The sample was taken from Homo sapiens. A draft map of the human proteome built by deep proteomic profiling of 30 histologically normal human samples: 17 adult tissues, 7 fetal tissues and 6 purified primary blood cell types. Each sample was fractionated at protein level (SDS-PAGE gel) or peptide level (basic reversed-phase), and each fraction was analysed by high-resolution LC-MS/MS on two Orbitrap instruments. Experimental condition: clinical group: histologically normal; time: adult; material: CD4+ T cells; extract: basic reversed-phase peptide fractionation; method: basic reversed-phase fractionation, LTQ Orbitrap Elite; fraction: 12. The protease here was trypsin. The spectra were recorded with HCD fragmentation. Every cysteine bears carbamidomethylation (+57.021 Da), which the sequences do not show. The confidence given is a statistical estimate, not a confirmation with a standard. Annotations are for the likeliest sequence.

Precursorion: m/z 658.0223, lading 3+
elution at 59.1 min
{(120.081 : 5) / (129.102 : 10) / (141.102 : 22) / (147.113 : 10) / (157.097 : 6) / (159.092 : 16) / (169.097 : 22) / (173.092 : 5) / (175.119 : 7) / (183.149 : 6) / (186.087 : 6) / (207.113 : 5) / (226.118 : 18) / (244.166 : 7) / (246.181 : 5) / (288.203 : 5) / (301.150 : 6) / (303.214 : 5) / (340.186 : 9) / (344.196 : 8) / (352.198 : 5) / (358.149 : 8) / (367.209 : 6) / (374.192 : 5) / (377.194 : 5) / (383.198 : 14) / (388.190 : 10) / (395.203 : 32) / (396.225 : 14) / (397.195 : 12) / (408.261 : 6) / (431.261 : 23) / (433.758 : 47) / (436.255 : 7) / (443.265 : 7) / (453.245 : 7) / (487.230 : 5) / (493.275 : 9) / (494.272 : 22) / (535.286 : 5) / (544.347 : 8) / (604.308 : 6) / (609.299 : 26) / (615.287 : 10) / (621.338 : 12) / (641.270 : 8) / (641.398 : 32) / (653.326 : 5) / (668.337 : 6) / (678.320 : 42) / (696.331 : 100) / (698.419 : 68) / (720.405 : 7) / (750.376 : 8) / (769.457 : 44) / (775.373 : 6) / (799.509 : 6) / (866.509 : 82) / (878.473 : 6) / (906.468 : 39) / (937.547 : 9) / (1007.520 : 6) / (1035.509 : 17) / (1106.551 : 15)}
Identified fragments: y1 +K (147.113), y2 +V (246.181), y4 +GQ (431.261), y5 +L (544.347), y6 +P (641.398), y7 +G (698.419), y8 +A (769.457), y9 +P (866.509), y9++ (433.758), y10 +A (937.547), b1 +[Carbamyl]-L (157.097), b3 +TH (395.203), b4 +V (494.272), b5 +D (609.299), b6 +S (696.331), b7++ +P (397.195), b8 +L (906.468), b9 +E (1035.509), b10 +A (1106.551), b3-H2O (377.194), b6-H2O (678.320), b7-H2O (775.373), b7-H2O++ (388.190), a1 (129.102), a3 (367.209), a6 (668.337), a8 (878.473), a9 (1007.520), internal AP-CO (141.102), internal AP (169.097), internal GQ (186.087), internal PAG (226.118), internal PLE (340.186), internal PLGQ (396.225), internal PAGPL (436.255), internal PAGPLG (493.275)
Assignment: [Carbamyl]-LTHVDSPLEAPAGPLGQVK
Probability: 0.99
Modifications: carbamylation on the N-terminus; Matched intensity: 80%; Species: Homo sapiens; Neutral mass: 1971.045 Da